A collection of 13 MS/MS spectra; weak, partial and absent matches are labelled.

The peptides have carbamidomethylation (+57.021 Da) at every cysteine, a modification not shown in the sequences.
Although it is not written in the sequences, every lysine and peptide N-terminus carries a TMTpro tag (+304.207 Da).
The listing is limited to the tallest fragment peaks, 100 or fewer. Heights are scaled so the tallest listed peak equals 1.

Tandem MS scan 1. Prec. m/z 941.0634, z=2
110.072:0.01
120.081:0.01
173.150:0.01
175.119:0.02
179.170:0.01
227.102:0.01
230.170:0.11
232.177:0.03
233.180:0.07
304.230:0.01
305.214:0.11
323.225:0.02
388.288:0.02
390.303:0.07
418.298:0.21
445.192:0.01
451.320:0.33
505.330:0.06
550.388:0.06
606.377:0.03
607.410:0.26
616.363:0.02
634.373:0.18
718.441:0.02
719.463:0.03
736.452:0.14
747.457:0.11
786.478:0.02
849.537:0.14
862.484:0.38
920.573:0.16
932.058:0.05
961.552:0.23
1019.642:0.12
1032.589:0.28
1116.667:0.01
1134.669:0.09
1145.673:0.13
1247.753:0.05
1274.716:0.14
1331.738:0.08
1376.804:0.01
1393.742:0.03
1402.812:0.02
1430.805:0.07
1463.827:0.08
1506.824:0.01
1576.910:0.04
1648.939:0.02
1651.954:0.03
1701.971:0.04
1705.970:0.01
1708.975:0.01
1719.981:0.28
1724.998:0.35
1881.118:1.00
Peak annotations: whole tag (305.21); a1 (390.30); b1 (418.30); SEID internal (445.19); y1 (451.32); b2 (505.33); y2 (550.39); a3 (606.38); y3 (607.41); b3-H2O (616.36); b3 (634.37); y4-H2O (718.44); a4 (719.46); y4 (736.45); b4 (747.46); y5 (849.54); b5 (862.48); y6 (920.57); parent-H2O(2+) (932.06); b6 (961.55); y7 (1019.64); b7 (1032.59); y8-H2O (1116.67); y8 (1134.67); b8 (1145.67); y9 (1247.75); b9 (1274.72); b10 (1331.74); y10 (1376.80); a11 (1402.81); b11 (1430.81); y11 (1463.83); parent (1881.12)
Top candidate: LSEIDVALEGVK, probability 99%

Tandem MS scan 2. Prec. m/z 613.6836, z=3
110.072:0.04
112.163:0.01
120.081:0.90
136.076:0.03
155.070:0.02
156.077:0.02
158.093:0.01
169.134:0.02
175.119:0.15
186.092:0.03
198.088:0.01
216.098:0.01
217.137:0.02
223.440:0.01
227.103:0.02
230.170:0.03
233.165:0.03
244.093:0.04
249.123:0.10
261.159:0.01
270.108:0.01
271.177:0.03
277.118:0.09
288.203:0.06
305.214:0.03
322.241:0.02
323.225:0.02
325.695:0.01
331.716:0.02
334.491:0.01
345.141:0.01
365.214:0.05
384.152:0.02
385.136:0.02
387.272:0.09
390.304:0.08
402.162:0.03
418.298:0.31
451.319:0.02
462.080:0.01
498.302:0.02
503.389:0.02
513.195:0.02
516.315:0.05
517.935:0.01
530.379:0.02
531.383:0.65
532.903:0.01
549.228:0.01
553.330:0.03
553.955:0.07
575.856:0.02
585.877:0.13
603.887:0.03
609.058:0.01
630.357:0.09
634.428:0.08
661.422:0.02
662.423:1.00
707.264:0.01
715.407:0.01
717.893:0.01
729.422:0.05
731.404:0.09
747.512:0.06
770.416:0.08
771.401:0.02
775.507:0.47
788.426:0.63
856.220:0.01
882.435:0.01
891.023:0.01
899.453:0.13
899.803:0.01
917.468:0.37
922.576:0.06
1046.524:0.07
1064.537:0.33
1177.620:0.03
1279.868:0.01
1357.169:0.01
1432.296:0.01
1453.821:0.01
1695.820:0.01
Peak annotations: imm F (120.08); y1-NH3 (158.09); y1 (175.12); TN-H2O internal (198.09); TN internal (216.10); IF-CO internal (233.17); NE internal (244.09); FE-CO internal (249.12); IF internal (261.16); y2-NH3 (271.18); FE internal (277.12); y2 (288.20); whole tag (305.21); TNE internal (345.14); y3 (387.27); a1 (390.30); EGTN internal (402.16); b1 (418.30); y4-H2O (498.30); a2 (503.39); y4 (516.32); b2 (531.38); y5 (630.36); a3 (634.43); b3 (662.42); y6 (731.40); a4 (747.51); y7-H2O (770.42); y7-NH3 (771.40); b4 (775.51); y7 (788.43); y8-H2O (899.45); y8 (917.47); b5 (922.58); y9-H2O (1046.52); y9 (1064.54); y10 (1177.62)
Top candidate: ILMIFEGTNEVLR, probability 99%

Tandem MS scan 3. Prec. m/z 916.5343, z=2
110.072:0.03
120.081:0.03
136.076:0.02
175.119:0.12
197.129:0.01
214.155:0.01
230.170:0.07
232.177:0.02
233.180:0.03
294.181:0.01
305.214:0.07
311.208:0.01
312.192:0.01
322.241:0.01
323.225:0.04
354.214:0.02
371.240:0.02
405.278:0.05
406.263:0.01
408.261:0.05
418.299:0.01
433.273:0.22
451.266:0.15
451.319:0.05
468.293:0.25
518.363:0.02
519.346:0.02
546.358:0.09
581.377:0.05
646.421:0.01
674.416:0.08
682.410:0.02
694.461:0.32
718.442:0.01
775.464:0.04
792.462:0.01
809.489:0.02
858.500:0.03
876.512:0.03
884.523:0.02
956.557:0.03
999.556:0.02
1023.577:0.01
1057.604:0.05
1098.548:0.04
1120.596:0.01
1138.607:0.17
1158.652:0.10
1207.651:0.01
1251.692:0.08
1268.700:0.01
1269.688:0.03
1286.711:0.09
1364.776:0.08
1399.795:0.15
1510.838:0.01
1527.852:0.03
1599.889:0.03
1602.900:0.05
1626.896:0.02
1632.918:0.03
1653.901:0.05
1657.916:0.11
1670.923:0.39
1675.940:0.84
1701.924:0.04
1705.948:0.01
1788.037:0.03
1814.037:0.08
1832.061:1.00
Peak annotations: imm F (120.08); y1 (175.12); PV internal (197.13); PPV internal (294.18); whole tag (305.21); y3-NH3 (354.21); y3 (371.24); a1 (405.28); b1 (433.27); y4-NH3 (451.27); y4 (468.29); a2 (518.36); b2 (546.36); y5 (581.38); a3 (646.42); b3 (674.42); y6 (694.46); b4 (775.46); y7-NH3 (792.46); y7 (809.49); b5-H2O (858.50); b5 (876.51); y8 (956.56); b6 (1023.58); y9 (1057.60); b7-H2O (1120.60); b7 (1138.61); y10 (1158.65); b8 (1251.69); y11-H2O (1268.70); y11-NH3 (1269.69); y11 (1286.71); b9 (1364.78); y12 (1399.80); parent (1832.06)
Top candidate: QLQTTFDILPPVR, probability 99%

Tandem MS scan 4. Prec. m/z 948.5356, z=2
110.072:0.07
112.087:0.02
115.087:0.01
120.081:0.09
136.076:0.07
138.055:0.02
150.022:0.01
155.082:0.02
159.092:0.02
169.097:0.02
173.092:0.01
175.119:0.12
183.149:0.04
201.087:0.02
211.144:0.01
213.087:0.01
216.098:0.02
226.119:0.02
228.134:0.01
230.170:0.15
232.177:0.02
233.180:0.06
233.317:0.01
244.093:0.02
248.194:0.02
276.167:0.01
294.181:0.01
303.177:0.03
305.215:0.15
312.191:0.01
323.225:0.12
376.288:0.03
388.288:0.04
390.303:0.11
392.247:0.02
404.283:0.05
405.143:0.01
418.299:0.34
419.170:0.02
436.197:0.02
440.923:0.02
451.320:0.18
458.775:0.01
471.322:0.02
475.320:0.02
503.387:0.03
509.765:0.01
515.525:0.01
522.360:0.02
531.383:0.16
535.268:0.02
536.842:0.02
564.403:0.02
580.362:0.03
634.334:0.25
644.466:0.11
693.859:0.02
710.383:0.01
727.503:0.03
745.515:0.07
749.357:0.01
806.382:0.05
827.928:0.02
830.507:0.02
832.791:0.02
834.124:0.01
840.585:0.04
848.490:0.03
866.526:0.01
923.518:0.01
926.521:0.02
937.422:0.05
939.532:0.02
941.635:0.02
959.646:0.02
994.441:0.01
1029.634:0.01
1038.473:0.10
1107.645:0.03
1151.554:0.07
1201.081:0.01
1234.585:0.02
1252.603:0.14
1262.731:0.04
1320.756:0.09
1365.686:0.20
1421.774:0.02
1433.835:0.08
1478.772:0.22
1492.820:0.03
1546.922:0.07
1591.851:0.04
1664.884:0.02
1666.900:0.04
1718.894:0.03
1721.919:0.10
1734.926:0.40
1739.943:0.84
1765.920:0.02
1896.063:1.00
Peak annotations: imm R-NH3 (112.09); y1 (175.12); y2 (276.17); whole tag (305.22); a1 (390.30); TMGD internal (405.14); b1 (418.30); y3-NH3 (419.17); y3 (436.20); a2 (503.39); b2 (531.38); y4 (535.27); y5 (634.33); b3 (644.47); b4-H2O (727.50); b4 (745.52); y6 (749.36); y7 (806.38); b5-H2O (840.59); y8 (937.42); parent-H2O(2+) (939.53); b6-H2O (941.64); b6 (959.65); y9 (1038.47); y10 (1151.55); y11-H2O (1234.59); y11 (1252.60); b9 (1262.73); y12 (1365.69); y13 (1478.77); parent (1896.06)
Top candidate: LILTLTMGDVVCTR, probability 99%

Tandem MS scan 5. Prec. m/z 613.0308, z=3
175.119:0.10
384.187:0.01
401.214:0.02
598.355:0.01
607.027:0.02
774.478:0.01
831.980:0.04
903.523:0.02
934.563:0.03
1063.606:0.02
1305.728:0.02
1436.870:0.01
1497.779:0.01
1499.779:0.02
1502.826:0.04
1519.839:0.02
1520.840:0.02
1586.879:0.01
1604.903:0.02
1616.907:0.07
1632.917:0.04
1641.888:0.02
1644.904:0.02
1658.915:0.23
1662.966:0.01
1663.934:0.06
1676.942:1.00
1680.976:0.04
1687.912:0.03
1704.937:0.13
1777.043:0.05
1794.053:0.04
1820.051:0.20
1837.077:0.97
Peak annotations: y1 (175.12); y3-NH3 (384.19); y3 (401.21); parent-H2O(3+) (607.03); b4 (774.48); b9(2+) (831.98); b5 (903.52); y5 (934.56); y6 (1063.61); y8 (1305.73); b7 (1436.87); b9 (1662.97); parent (1837.08)
Top candidate: ARLEETKPER, probability 90%

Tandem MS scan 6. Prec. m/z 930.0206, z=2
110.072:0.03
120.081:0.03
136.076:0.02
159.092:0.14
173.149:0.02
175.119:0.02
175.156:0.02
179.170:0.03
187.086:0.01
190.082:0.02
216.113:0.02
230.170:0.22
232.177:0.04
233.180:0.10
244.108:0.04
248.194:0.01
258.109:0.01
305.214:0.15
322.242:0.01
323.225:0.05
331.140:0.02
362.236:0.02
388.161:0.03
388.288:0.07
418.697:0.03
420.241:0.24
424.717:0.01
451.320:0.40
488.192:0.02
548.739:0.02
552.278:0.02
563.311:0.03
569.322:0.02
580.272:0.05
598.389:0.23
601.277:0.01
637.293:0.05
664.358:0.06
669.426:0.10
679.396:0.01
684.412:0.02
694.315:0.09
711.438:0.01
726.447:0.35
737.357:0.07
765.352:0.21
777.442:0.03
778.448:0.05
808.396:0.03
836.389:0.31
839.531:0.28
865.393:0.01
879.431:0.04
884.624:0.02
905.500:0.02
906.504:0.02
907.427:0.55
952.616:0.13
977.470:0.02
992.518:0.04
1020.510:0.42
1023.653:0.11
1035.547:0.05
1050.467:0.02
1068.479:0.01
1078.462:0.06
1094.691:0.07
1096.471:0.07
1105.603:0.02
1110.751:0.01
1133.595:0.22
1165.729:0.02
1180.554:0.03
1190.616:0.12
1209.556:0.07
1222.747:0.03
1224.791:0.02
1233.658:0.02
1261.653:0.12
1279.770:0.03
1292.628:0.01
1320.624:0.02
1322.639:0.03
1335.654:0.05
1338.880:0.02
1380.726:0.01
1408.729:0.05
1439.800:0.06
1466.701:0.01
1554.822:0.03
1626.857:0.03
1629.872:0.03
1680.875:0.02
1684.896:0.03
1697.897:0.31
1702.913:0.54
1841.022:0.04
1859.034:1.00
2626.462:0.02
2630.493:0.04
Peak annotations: imm F (120.08); whole tag (305.21); b1 (420.24); y1 (451.32); a2 (552.28); b2 (580.27); y2 (598.39); b3 (637.29); y3 (669.43); b4 (694.32); y4 (726.45); a5 (737.36); b5 (765.35); a6 (808.40); b6 (836.39); y5 (839.53); a7 (879.43); b7 (907.43); y6 (952.62); a8 (992.52); b8 (1020.51); y7 (1023.65); y8 (1094.69); a9 (1105.60); b9 (1133.60); y9 (1165.73); b10 (1190.62); y10 (1222.75); a11 (1233.66); b11 (1261.65); y11 (1279.77); a12 (1380.73); b12 (1408.73); y12 (1439.80); parent (1859.03)
Top candidate: DCGGAAAILGAFK, probability 99%

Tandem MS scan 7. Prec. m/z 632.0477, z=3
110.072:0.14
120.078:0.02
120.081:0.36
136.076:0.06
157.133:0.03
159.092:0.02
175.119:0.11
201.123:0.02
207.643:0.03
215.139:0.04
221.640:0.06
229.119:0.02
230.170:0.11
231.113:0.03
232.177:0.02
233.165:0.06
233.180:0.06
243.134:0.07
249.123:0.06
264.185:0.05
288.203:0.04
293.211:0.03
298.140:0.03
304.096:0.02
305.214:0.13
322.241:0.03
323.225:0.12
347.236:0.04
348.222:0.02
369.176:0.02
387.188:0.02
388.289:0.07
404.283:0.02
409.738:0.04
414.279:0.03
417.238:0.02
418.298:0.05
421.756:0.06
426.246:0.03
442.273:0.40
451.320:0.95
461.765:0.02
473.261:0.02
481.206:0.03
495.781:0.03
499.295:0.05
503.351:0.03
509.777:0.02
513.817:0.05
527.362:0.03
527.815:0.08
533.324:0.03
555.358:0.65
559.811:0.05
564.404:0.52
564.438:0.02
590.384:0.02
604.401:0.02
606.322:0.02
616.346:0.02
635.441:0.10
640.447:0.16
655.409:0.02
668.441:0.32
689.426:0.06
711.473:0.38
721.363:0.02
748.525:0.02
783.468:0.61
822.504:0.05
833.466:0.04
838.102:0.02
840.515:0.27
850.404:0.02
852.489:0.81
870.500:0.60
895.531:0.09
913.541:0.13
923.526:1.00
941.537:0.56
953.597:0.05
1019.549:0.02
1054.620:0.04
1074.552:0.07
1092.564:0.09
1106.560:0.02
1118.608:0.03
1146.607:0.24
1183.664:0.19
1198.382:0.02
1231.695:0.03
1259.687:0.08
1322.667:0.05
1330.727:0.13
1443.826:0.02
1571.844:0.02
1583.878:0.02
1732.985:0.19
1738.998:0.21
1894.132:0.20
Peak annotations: imm H (110.07); imm F (120.08); ID-CO internal (201.12); IE-CO internal (215.14); b1(2+) (221.64); ID internal (229.12); IE internal (243.13); whole tag (305.21); IDSA internal (387.19); a1 (414.28); b1 (442.27); y1 (451.32); a2 (527.36); b7(2+) (527.82); b2 (555.36); y2 (564.40); a3 (640.45); b3 (668.44); y3 (711.47); b4 (783.47); y4-H2O (822.50); y4 (840.52); b5-H2O (852.49); b5 (870.50); a6 (913.54); b6-H2O (923.53); b6 (941.54); y5 (953.60); b7 (1054.62); b8 (1183.66); b9 (1330.73); b10 (1443.83); parent (1894.13)
Top candidate: HLIDSAIEFLK, probability 99%

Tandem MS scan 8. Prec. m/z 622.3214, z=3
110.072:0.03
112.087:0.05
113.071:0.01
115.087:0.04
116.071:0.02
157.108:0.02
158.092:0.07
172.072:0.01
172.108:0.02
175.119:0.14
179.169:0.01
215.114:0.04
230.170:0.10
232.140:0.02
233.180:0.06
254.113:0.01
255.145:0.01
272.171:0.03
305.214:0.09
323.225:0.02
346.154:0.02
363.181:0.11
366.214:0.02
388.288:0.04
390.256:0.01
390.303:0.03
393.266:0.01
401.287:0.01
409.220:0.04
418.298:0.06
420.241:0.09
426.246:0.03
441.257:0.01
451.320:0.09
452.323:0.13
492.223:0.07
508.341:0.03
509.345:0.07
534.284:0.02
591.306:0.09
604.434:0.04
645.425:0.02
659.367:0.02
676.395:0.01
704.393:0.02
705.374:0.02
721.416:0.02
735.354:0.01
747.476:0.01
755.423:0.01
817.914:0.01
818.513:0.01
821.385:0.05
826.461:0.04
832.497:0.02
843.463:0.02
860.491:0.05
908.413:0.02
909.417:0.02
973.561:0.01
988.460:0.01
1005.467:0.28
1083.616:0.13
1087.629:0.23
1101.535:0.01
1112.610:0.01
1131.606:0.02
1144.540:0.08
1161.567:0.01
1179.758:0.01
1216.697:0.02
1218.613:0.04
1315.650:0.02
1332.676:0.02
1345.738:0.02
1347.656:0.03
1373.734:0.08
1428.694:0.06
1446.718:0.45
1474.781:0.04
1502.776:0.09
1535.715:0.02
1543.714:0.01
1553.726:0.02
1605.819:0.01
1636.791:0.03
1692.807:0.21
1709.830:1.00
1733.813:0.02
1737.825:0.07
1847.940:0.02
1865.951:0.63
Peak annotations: imm R-NH3 (112.09); y1-H2O (157.11); y1-NH3 (158.09); y1 (175.12); y2-NH3 (215.11); y2 (232.14); whole tag (305.21); y3-NH3 (346.15); y3 (363.18); b1 (420.24); NGIR internal (441.26); y4 (492.22); b2 (534.28); b3 (591.31); a4 (676.40); b4 (704.39); y7 (821.39); a5 (832.50); b5-NH3 (843.46); b5 (860.49); y8 (908.41); y9 (1005.47); b8 (1131.61); y10-NH3 (1144.54); y10 (1161.57); a10 (1345.74); b10 (1373.73); y13-NH3 (1428.69); a11 (1474.78); b11 (1502.78)
Top candidate: DNGIRPSSLEEMGR, probability 99%

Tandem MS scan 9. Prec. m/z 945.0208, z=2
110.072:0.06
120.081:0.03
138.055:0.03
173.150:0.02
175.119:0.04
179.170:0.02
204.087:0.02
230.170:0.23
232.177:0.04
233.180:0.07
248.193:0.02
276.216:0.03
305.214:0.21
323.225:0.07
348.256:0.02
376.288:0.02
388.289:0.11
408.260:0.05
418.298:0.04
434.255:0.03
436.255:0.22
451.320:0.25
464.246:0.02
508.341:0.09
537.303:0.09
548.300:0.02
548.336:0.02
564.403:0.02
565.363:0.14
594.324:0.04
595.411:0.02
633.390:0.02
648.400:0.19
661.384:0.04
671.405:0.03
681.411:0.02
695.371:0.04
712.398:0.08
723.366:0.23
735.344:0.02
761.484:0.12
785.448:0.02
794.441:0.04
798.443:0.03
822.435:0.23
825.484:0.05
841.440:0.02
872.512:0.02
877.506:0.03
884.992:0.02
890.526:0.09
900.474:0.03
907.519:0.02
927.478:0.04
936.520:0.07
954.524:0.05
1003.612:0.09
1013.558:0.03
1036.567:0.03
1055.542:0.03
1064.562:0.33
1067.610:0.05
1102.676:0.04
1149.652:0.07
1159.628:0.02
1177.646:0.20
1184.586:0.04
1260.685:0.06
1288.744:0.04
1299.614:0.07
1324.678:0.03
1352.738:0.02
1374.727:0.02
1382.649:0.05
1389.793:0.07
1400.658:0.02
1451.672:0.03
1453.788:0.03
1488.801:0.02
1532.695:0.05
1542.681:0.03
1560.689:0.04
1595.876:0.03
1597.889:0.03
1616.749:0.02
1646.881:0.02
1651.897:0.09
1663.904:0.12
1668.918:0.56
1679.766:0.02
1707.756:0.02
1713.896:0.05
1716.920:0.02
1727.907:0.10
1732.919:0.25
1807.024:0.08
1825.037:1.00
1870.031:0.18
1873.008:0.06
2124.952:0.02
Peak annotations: whole tag (305.21); a1 (408.26); b1 (436.26); y1 (451.32); b2 (537.30); y2-NH3 (548.34); y2 (565.36); b3 (594.32); y3-CH4SO (648.40); y3-NH3 (695.37); y3 (712.40); b4 (723.37); y4-CH4SO (761.48); a5 (794.44); b5 (822.44); y4 (825.48); y5-CH4SO (890.53); y5 (954.52); y6-CH4SO (1003.61); a7 (1036.57); b7 (1064.56); y6 (1067.61); y7-CH4SO (1102.68); y7-NH3 (1149.65); b8-H2O (1159.63); b8 (1177.65); b9-CH4SO (1260.69); y9-CH4SO (1288.74); b9 (1324.68); y9 (1352.74); b10-CH4SO (1374.73); y10-CH4SO (1389.79); y10 (1453.79)
Top candidate: MTGEVLEIM(ox)NK, probability 99%

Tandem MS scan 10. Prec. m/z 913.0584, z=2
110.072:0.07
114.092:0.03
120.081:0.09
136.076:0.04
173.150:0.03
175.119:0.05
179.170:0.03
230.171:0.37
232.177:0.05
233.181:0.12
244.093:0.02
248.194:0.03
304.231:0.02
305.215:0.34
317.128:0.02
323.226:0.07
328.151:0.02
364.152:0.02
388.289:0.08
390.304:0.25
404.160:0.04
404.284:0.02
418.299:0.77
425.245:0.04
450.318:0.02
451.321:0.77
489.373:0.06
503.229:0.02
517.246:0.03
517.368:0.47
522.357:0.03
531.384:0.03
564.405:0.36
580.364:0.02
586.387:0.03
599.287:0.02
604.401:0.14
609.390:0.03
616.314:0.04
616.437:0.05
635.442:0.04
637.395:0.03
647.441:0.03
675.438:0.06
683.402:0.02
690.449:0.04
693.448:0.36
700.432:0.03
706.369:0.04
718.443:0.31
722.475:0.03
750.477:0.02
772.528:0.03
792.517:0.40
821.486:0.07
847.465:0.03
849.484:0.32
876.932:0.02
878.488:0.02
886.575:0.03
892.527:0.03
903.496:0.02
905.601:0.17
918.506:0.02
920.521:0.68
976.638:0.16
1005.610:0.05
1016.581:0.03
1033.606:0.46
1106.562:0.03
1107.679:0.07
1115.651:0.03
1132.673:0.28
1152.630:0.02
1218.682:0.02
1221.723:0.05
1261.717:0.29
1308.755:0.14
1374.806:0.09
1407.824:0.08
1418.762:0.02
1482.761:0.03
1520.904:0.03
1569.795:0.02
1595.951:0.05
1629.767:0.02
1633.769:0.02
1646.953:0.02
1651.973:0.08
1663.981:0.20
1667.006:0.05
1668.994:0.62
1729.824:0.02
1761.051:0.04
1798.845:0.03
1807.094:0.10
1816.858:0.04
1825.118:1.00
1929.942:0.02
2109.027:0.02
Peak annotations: whole tag (305.22); NMA internal (317.13); a1 (390.30); SNMA internal (404.16); b1 (418.30); y1 (451.32); a2 (489.37); b2 (517.37); y2 (564.41); b3-H2O (586.39); b3 (604.40); y3-H2O (675.44); a4 (690.45); y3 (693.45); b4-H2O (700.43); b4 (718.44); y4 (792.52); a5 (821.49); b5 (849.48); a6 (892.53); b6-NH3 (903.50); y5 (905.60); b6 (920.52); y6 (976.64); a7 (1005.61); b7-NH3 (1016.58); b7 (1033.61); y7 (1107.68); b8-NH3 (1115.65); b8 (1132.67); y8 (1221.72); b9 (1261.72); y9 (1308.76); b10 (1374.81); y10 (1407.82); parent (1825.12)
Top candidate: LVSNMAIVEIK, probability 99%

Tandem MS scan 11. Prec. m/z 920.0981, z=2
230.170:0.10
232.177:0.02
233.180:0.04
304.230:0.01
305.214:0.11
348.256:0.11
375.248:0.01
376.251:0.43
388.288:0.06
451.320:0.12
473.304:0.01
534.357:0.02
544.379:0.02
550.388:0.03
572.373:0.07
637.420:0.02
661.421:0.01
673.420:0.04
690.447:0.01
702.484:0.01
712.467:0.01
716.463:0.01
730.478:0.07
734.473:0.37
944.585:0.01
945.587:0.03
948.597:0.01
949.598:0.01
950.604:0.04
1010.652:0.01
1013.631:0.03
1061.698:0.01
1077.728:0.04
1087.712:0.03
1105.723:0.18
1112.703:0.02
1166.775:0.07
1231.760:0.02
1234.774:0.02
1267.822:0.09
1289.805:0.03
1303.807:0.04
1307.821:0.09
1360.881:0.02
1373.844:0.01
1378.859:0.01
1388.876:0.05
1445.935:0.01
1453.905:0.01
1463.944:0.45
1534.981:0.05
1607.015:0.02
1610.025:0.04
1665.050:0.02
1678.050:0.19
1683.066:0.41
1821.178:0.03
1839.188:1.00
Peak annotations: whole tag (305.21); a1 (348.26); b1 (376.25); y1 (451.32); b2 (473.30); TK internal (534.36); a3 (544.38); y2 (550.39); b3 (572.37); y3 (637.42); b4 (673.42); y4-H2O (716.46); PVTK internal (730.48); y4 (734.47); a5 (1077.73); b5-H2O (1087.71); b5 (1105.72); y5 (1166.78); y6 (1267.82); b7 (1289.81); a8 (1360.88); b8 (1388.88); y8-H2O (1445.94); y8 (1463.94); parent (1839.19)
Top candidate: APVTKPSVK, probability 99%

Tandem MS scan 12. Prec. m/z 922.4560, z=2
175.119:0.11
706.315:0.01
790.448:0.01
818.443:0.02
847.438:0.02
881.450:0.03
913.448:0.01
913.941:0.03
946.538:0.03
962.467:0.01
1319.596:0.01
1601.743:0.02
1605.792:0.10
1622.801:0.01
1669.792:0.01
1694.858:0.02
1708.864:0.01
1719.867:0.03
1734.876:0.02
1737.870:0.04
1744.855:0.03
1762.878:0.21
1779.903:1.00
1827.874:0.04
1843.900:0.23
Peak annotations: y1 (175.12); a4 (790.45); b4 (818.44); parent-H2O(2+) (913.45); parent-NH3(2+) (913.94); y8-CH4SO (962.47); y11-CH4SO (1319.60); b11-CH4SO (1605.79); b11 (1669.79); parent (1843.90)
Top candidate: RNNEM(ox)VQFNTDR, probability 60% or something else, probability 40%

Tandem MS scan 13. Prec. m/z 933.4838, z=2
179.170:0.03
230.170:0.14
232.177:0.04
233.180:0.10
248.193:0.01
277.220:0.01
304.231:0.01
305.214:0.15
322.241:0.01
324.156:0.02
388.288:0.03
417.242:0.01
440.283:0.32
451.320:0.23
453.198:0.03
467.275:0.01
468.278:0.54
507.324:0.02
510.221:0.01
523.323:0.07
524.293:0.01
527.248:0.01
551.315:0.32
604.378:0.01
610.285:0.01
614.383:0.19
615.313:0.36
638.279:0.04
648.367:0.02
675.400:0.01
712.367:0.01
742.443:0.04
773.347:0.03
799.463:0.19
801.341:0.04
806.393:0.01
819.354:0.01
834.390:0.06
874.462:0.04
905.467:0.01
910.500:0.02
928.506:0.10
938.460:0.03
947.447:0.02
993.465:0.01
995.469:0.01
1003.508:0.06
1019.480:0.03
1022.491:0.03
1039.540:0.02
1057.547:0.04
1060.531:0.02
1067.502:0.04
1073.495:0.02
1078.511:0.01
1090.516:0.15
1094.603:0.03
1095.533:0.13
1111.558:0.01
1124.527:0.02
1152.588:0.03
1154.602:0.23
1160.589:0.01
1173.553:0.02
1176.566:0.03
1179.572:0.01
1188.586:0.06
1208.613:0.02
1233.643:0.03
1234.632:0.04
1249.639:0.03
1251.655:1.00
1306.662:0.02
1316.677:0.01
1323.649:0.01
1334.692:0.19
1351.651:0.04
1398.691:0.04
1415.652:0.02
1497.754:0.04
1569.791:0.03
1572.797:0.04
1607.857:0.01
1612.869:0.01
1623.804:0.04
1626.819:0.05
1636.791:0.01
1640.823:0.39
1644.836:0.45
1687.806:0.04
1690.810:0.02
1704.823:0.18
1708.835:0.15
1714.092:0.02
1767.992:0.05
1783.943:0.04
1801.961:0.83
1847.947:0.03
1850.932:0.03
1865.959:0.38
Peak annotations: whole tag (305.21); PPE internal (324.16); a1 (440.28); y1 (451.32); PPEE internal (453.20); b1 (468.28); PPEEG internal (510.22); b2-CH4SO (551.32); y2 (614.38); b2 (615.31); PPEEGQ internal (638.28); b3-CH4SO (648.37); b3 (712.37); y3 (742.44); y4 (799.46); b5-CH4SO (874.46); y5-H2O (910.50); y5 (928.51); b5 (938.46); b6-CH4SO (1003.51); y6-H2O (1039.54); y6 (1057.55); b7-CH4SO (1060.53); b6 (1067.50); b7 (1124.53); y7 (1154.60); b8-CH4SO (1188.59); y8-H2O (1233.64); y8-NH3 (1234.63); y8 (1251.66); y9-CH4SO (1334.69); b9-CH4SO (1351.65); y9 (1398.69); b9 (1415.65); parent (1865.96)
Top candidate: YM(ox)PPEEGQYK, probability 99%

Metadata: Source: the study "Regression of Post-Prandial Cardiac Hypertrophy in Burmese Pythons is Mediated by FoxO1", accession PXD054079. The biological source of the sample is Python bivittatus. The digest was prepared with trypsin. Note that the instrument was Q Exactive HF-X. Where isotope peaks gave a fragment's charge, it was converted to its singly charged m/z.